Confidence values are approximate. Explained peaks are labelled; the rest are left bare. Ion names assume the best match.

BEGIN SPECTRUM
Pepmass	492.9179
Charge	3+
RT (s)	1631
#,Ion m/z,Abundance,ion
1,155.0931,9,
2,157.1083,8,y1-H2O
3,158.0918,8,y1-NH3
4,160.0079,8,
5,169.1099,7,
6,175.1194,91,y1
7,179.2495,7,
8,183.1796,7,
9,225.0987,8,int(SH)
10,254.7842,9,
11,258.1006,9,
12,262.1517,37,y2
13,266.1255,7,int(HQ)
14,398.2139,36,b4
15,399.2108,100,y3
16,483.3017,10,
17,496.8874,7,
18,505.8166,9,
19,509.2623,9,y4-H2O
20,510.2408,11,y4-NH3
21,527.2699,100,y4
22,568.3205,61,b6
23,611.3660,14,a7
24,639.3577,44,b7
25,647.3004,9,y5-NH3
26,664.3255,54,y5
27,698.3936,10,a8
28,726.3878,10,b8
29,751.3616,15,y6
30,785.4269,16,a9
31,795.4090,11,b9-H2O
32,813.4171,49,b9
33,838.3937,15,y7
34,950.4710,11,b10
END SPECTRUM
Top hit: RGPSLGASSHQHSR [very high]
Mods: none | Elemental formula: C59H97N25O20 | Calculated mass: 1475.7342 Da | Precursor mass error: -1.6 ppm | Matched intensity: 90% | Source protein: Histone H3-like centromeric protein A (CENPA, P49450) | Residues: 29-42 | Precursor neutral mass: 1475.732 Da

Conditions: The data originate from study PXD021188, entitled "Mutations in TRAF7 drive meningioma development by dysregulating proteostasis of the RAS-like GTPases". The analysed material came from Homo sapiens. The enzyme used for digestion was trypsin. Recorded on Q Exactive HF.